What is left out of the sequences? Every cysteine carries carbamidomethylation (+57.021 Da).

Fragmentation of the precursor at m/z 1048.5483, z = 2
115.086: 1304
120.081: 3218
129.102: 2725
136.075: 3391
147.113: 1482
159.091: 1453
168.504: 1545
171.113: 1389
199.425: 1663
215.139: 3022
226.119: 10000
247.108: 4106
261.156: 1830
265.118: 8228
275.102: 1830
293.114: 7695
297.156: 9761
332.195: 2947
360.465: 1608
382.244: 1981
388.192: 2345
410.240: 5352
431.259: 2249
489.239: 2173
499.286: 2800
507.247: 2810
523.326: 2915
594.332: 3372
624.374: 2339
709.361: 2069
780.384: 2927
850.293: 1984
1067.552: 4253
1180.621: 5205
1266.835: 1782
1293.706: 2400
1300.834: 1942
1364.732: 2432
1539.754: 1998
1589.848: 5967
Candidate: EYLTPQAILTSVADYVANK
Confidence in the match: 99%
Molecular formula: C95H150N22O31
Precursor error: -0.8 ppm
Matched intensity: 79%
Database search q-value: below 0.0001
From protein: Uncharacterized protein (TGME49_309600, A0A125YR84)
Neutral mass: 2095.082 Da
Order taken from the database: E1-Y2, L3-T4, P5-Q6, T10-V12
Fragment matches: {"y_1-H2O+": 129.102, "imm. Y": 136.075, "y_1+": 147.113, "VA internal": 171.113, "LT internal": 215.139, "PQ internal": 226.119, "y_2+": 261.156, "a_2+": 265.118, "b_2-H2O+": 275.102, "b_2+": 293.114, "PQA internal": 297.156, "y_3+": 332.195, "b_3-H2O+": 388.192, "PQAI internal": 410.240, "y_4+": 431.259, "b_4-H2O+": 489.239, "b_4+": 507.247, "PQAIL internal": 523.326, "y_5+": 594.332, "PQAILT internal": 624.374, "y_6+": 709.361, "y_7+": 780.384, "y_10+": 1067.552, "y_11+": 1180.621, "y_12+": 1293.706, "y_13+": 1364.732, "y_15+": 1589.848}

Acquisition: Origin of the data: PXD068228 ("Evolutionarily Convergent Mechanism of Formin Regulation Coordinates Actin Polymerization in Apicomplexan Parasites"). This one is from Toxoplasma gondii ME49. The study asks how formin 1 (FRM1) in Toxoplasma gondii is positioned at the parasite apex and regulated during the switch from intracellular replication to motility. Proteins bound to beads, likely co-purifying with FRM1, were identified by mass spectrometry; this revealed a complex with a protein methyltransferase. Conditions of this sample: strain: ME49; extract: in-gel tryptic digest. The protein sample was treated with trypsin for digestion. What were the spectra measured on? Orbitrap Eclipse.